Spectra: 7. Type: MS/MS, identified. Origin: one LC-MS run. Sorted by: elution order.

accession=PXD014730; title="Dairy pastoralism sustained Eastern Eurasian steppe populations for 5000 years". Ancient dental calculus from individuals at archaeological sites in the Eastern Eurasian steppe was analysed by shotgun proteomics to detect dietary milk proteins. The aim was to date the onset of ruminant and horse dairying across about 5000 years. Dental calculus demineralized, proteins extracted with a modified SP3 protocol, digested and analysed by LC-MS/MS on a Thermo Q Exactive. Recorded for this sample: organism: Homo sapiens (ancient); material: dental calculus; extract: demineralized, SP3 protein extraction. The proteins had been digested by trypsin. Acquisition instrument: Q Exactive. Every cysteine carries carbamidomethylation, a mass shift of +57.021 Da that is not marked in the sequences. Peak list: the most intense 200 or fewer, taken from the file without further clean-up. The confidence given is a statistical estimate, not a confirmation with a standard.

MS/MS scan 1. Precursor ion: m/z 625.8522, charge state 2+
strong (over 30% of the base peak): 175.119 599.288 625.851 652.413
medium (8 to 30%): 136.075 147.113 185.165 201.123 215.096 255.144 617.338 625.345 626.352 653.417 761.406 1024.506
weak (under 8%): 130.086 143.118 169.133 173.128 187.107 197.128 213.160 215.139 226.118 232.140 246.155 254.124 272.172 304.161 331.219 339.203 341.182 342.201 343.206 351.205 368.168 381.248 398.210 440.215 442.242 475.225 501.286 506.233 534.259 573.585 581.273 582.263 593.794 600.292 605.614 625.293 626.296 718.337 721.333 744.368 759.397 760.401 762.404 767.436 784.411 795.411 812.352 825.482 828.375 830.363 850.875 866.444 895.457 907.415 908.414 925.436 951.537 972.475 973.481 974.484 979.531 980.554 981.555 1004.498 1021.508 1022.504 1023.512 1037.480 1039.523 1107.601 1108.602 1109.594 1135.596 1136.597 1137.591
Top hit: NRNVN[Deamidated]PVALPR (high)
Elemental formula: C53H91N19O16 | Calculated monoisotopic mass: 1249.6891 Da | Precursor error: +0.6 ppm | Share of listed intensity explained: 60% | Bond coverage: 7 of 10 | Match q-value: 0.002
Annotated peaks: 169.133: internal-PV-CO, 175.119: y1, 197.128: internal-PV, 254.124: b2-NH3, 255.144: y2-NH3, 272.172: y2, 368.168: b3-NH3, 381.248: internal-PVAL, 398.210: b7++, 581.273: b5-H2O, 582.263: b5-NH3, 599.288: b5, 600.292: b5 13C, 617.338: prec-NH3++, 625.851: prec++, 626.352: prec++ 13C, 652.413: y6, 653.417: y6 13C, 767.436: y7, 795.411: b7, 866.444: b8, 951.537: a9, 979.531: b9, 980.554: y9, 981.555: y9 13C

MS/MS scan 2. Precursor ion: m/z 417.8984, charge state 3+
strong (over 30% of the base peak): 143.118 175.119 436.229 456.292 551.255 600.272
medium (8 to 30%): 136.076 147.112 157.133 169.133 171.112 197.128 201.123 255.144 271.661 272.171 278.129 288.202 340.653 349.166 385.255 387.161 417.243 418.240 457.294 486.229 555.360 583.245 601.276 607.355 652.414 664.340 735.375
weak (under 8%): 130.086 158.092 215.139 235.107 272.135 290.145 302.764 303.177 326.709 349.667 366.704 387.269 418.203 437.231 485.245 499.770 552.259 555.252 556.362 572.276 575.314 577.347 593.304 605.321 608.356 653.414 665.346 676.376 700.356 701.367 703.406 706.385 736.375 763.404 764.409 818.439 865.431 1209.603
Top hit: N[Deamidated]RN[Deamidated]VNPVALPR (fairly high)
Elemental formula: C53H90N18O17 | Calculated monoisotopic mass: 1250.6731 Da | Precursor error: +0.2 ppm | Share of listed intensity explained: 59% | Bond coverage: 9 of 10 | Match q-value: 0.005
Annotated peaks: 143.118: internal-VA-CO, 158.092: y1-NH3, 169.133: internal-PV-CO, 171.112: internal-VA, 175.119: y1, 197.128: internal-PV, 235.107: b4-NH3++, 255.144: y2-NH3, 272.135: b2, 272.171: y2, 326.709: y6++, 340.653: b6-NH3++, 349.166: b6++, 349.667: b6++ 13C, 385.255: y3, 387.161: b3, 456.292: y4, 457.294: y4 13C, 485.245: internal-RN[Deamidated]VN, 486.229: b4, 555.360: y5, 556.362: y5 13C, 572.276: a5, 583.245: b5-NH3, 600.272: b5, 601.276: b5 13C, 652.414: y6, 653.414: y6 13C

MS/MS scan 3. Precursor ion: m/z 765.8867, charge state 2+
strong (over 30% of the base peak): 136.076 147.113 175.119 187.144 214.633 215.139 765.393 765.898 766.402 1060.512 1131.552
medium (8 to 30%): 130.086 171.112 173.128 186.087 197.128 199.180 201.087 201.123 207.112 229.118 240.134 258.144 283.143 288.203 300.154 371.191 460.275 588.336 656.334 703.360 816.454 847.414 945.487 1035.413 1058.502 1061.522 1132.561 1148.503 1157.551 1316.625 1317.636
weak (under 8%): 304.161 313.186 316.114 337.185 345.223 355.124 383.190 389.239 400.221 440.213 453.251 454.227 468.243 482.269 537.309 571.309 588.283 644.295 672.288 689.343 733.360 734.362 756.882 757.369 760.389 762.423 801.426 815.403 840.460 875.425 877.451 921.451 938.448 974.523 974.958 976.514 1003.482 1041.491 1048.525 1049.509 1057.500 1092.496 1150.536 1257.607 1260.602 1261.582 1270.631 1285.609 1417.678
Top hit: ITGQADELN[Deamidated]QALEK (high)
Elemental formula: C64H107N17O26 | Calculated monoisotopic mass: 1529.7573 Da | Precursor error: +1.0 ppm | Share of listed intensity explained: 33% | Bond coverage: 10 of 13 | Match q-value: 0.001
Annotated peaks: 130.086: y1-NH3, 147.113: y1, 187.144: a2, 197.128: b2-H2O, 215.139: b2, 258.144: y2-H2O, 313.186: internal-QAL, 316.114: internal-ADE, 383.190: b4-NH3, 389.239: y3, 400.221: b4, 454.227: b5-NH3, 460.275: y4, 571.309: y5-NH3, 588.336: y5, 703.360: y6, 756.882: prec-H2O++, 757.369: prec-NH3++, 945.487: y8, 1060.512: y9, 1061.522: y9 13C, 1131.552: y10, 1132.561: y10 13C, 1316.625: y12, 1317.636: y12 13C, 1417.678: y13

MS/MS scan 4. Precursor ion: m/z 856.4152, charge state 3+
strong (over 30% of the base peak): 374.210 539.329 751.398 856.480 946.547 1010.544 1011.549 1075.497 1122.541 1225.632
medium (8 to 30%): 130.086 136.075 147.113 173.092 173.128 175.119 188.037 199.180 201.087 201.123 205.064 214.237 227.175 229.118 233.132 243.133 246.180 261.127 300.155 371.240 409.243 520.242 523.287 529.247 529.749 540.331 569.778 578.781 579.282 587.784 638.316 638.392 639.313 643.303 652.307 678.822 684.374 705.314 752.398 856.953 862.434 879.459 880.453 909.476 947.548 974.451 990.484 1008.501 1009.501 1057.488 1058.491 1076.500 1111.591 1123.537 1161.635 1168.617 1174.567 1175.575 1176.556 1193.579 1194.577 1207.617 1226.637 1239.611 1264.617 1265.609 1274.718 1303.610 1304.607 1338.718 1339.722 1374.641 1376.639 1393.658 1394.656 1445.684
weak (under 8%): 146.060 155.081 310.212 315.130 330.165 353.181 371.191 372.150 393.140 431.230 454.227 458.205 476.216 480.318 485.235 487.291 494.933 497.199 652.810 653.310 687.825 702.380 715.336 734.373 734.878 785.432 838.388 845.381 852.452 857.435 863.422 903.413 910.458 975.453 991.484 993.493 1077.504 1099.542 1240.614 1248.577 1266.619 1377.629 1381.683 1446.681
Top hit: GM[Oxidation]W[Trp->Kynurenin]GPRPTATVEAANEQLDNYVK (fairly high)
Elemental formula: C110H171N31O38S | Calculated monoisotopic mass: 2566.2122 Da | Precursor error: +4.5 ppm | Share of listed intensity explained: 53% | Bond coverage: 17 of 22 | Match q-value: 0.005
Annotated peaks: 130.086: y1-NH3, 136.075: Imm-Y, 147.113: y1, 155.081: internal-GP, 173.092: internal-TA, 173.128: internal-TV-CO, 201.087: internal-EA, 201.123: internal-TV, 205.064: b2, 229.118: internal-VE, 246.180: y2, 300.155: internal-VEA, 315.130: internal-ANE, 330.165: internal-TVE, 353.181: internal-EQL-H2O, 371.191: internal-EQL, 372.150: internal-NEQ, 393.140: internal-DNY, 409.243: y3, 431.230: y7-H2O++, 485.235: internal-NEQL, 523.287: y4, 529.247: b10-H2O++, 529.749: b10-H2O++ 13C, 578.781: b11-H2O++, 579.282: b11-H2O++ 13C, 587.784: b11++, 638.316: y5, 643.303: b12-H2O++, 652.307: b12++, 652.810: b12++ 13C, 653.310: b12++ 13C2, 678.822: b13-H2O++, 687.825: b13++, 705.314: b6, 734.373: y6-NH3, 751.398: y6, 752.398: y6 13C, 862.434: y7-NH3, 879.459: y7, 903.413: b8, 910.458: b9-CH4SO, 974.451: b9, 975.453: b9 13C, 990.484: y8-H2O, 991.484: y8-H2O 13C, 1008.501: y8, 1009.501: y8 13C, 1057.488: b10-H2O, 1058.491: b10-H2O 13C, 1075.497: b10, 1076.500: b10 13C, 1077.504: b10 13C2, 1122.541: y9, 1123.537: y9 13C, 1174.567: b11, 1175.575: b11 13C, 1176.556: y10-NH3, 1193.579: y10, 1194.577: y10 13C, 1239.611: b12-CH4SO, 1240.614: b12-CH4SO 13C, 1264.617: y11, 1265.609: y11 13C, 1266.619: y11 13C2, 1303.610: b12, 1304.607: b12 13C, 1374.641: b13, 1376.639: y12-NH3, 1381.683: b14-CH4SO, 1393.658: y12, 1394.656: y12 13C, 1445.684: b14, 1446.681: b14 13C

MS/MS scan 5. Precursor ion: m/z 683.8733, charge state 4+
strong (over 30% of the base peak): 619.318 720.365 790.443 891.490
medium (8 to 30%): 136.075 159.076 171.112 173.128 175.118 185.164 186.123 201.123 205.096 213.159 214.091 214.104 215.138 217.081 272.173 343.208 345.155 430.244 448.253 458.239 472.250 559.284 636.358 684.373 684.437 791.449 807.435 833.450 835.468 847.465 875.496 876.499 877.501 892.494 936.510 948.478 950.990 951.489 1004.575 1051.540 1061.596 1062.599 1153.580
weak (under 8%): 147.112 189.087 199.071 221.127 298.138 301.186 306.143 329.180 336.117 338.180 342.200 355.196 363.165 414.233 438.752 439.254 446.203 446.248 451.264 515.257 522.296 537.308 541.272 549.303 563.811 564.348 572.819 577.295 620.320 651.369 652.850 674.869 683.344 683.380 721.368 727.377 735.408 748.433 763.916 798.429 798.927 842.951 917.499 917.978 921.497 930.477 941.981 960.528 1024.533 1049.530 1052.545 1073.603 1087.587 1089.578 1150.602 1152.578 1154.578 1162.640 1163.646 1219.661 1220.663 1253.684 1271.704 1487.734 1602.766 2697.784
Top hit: GKLDGYALRVPVPTGSATDLTFEAPR with an M+1 precursor (fairly high)
Elemental formula: C122H195N33O38 | Calculated monoisotopic mass: 2730.4341 Da | Share of listed intensity explained: 21% | Bond coverage: 12 of 25 | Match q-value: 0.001
Annotated peaks: 136.075: Imm-Y, 175.118: y1, 186.123: b2, 272.173: y2, 298.138: internal-EAP, 336.117: internal-DGY, 343.208: y3, 355.196: internal-VPTG, 414.233: b4, 472.250: y4, 537.308: b10++, 619.318: y5, 620.320: y5 13C, 720.365: y6, 721.368: y6 13C, 833.450: y7, 948.478: y8, 1049.530: y9, 1073.603: b10, 1150.602: y22-H2O++

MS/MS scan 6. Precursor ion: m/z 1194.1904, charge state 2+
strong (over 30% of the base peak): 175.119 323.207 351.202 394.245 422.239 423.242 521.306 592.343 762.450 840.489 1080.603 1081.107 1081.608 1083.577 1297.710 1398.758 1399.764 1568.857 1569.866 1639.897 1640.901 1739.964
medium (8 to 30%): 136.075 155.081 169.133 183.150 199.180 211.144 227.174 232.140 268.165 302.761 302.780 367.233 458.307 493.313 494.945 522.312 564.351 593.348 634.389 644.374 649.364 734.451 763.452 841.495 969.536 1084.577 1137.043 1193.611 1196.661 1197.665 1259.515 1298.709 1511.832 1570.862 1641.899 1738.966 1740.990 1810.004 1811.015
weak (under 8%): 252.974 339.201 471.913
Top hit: IIPGPVAVAGITTINEPVGELLGR with an M+1 precursor (high)
Elemental formula: C108H184N28O32 | Calculated monoisotopic mass: 2385.3631 Da | Share of listed intensity explained: 80% | Bond coverage: 16 of 23 | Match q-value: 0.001
Annotated peaks: 155.081: internal-PG, 175.119: y1, 183.150: internal-IP-CO, 199.180: a2, 211.144: internal-IP, 227.174: b2, 232.140: y2, 268.165: internal-IPG, 351.202: internal-PGPV, 367.233: internal-PVAV, 422.239: internal-PGPVA, 423.242: internal-PGPVA 13C, 458.307: y4, 521.306: internal-PGPVAV, 522.312: internal-PGPVAV 13C, 644.374: y6, 649.364: y12++, 840.489: y8, 841.495: y8 13C, 969.536: y9, 1080.603: y22++, 1081.107: y22++ 13C, 1081.608: y22++ 13C2, 1083.577: y10, 1084.577: y10 13C, 1196.661: y11, 1197.665: y11 13C, 1297.710: y12, 1298.709: y12 13C, 1398.758: y13, 1399.764: y13 13C, 1511.832: y14, 1568.857: y15, 1569.866: y15 13C, 1570.862: y15 13C2, 1639.897: y16, 1640.901: y16 13C, 1641.899: y16 13C2, 1738.966: y17, 1739.964: y17 13C, 1810.004: y18, 1811.015: y18 13C

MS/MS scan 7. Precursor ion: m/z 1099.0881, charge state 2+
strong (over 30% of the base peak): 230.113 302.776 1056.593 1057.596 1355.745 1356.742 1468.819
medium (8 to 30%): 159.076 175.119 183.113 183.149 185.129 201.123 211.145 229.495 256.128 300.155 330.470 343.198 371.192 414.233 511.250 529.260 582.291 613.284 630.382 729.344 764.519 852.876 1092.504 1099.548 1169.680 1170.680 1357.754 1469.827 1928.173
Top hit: SAALAN[Deamidated]AELGELPQ[Deamidated]DIASLIAK (fairly high)
Elemental formula: C96H161N23O35 | Calculated monoisotopic mass: 2196.1525 Da | Precursor error: +4.1 ppm | Share of listed intensity explained: 77% | Bond coverage: 9 of 21 | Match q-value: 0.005
Annotated peaks: 159.076: b2, 183.149: internal-LP-CO, 185.129: internal-AL, 201.123: y2-NH3, 211.145: internal-LP, 230.113: b3, 300.155: internal-LAN[Deamidated], 343.198: b4, 371.192: internal-ALAN[Deamidated], 414.233: b5, 511.250: b6-H2O, 529.260: b6, 582.291: b7-H2O, 613.284: internal-PQ[Deamidated]DIAS, 729.344: b8, 1056.593: y10, 1057.596: y10 13C, 1169.680: y11, 1170.680: y11 13C, 1355.745: y13, 1356.742: y13 13C, 1357.754: y13 13C2, 1468.819: y14, 1469.827: y14 13C